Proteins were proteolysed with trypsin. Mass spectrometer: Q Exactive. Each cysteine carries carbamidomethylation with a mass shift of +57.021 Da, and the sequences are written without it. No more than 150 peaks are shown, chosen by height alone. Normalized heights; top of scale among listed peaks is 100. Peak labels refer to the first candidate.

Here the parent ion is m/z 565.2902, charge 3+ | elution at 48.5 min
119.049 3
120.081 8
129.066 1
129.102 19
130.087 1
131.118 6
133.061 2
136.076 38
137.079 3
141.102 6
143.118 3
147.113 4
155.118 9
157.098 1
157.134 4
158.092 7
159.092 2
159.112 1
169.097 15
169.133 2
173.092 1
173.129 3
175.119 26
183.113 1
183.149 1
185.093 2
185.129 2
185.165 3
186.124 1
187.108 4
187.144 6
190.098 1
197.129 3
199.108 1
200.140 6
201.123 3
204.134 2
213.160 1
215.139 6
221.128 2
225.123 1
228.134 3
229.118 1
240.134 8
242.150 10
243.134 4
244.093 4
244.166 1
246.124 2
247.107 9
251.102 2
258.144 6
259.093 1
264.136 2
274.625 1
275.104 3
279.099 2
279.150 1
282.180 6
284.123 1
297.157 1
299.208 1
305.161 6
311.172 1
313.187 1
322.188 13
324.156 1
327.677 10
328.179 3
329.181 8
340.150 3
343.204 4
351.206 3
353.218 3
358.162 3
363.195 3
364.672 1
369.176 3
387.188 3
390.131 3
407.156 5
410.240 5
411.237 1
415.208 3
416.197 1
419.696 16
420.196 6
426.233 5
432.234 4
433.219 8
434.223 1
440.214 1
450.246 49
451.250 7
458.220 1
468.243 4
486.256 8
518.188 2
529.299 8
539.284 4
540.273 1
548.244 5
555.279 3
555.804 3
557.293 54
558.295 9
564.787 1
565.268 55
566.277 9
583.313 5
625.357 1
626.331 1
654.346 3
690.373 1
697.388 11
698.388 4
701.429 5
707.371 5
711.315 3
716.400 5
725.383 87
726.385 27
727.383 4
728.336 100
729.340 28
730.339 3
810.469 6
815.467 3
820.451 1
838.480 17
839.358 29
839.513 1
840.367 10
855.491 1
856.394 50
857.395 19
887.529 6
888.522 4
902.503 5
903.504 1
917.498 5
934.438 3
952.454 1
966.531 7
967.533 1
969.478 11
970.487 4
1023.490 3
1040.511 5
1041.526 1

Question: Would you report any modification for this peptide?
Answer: Nope.

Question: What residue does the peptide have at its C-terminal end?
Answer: Arginine [R].

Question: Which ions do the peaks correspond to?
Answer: 728.336 y(5)+, 725.383 b(7)+, 557.293 b(5)+, 856.394 y(6)+, 450.246 y(3)+, 136.076 imm(Y), 729.340 y(5)+ 13C, 726.385 b(7)+ 13C, 175.119 y(1)+, 857.395 y(6)+ 13C, 419.696 y(6)-H2O++, 169.097 int(AP), 322.188 y(2)+, 969.478 y(7)+, 697.388 a(7)+, 327.677 b(6)++, 242.150 int(LQ), 558.295 b(5)+ 13C, 433.219 y(3)-NH3+, 529.299 a(5)+, 120.081 imm(F), 240.134 b(2)-H2O+, 486.256 b(4)+, 451.250 y(3)+ 13C, 158.092 y(1)-NH3+, 966.531 b(9)+, 141.102 int(AP-CO), 282.180 int(PAL), 305.161 y(2)-NH3+, 420.196 y(6)-H2O++ 13C, 258.144 b(2)+, 410.240 int(PALQ), 548.244 y(4)-NH3+, 407.156 int(QYD), 707.371 b(7)-H2O+, 1040.511 y(8)+, 244.093 int(DQ), 539.284 b(5)-H2O+, 468.243 b(4)-H2O+, 432.234 y(3)-H2O+, 157.134 int(AL-CO), 970.487 y(7)+ 13C, 727.383 b(7)+ 13C2, 698.388 a(7)+ 13C, 711.315 y(5)-NH3+, 654.346 b(6)+, 1023.490 y(8)-NH3+, 363.195 b(7)++, 387.188 b(3)+, 328.179 b(6)++ 13C, 358.162 int(EEV), 340.150 int(EEV-H2O), 353.218 int(APAL), 730.339 y(5)+ 13C2, 369.176 b(3)-H2O+, 137.079 imm(Y) 13C, 201.123 int(EV-CO), 279.099 int(YD), 251.102 int(YD-CO), 185.129 int(AL), 185.093 b(3)-H2O++, 434.223 y(3)-NH3+ 13C, 259.093 int(EE), 364.672 y(5)++, 967.533 b(9)+ 13C, 952.454 y(7)-NH3+, 820.451 b(8)-H2O+, 229.118 int(EV), 313.187 int(ALQ), 274.625 y(4)-NH3++, 279.150 b(5)++

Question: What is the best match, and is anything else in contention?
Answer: KEEVAPALQYDQFR, 99%

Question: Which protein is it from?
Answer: Tetratricopeptide repeat protein (MXAN_4870, Q1D2U5), residues 78 to 91.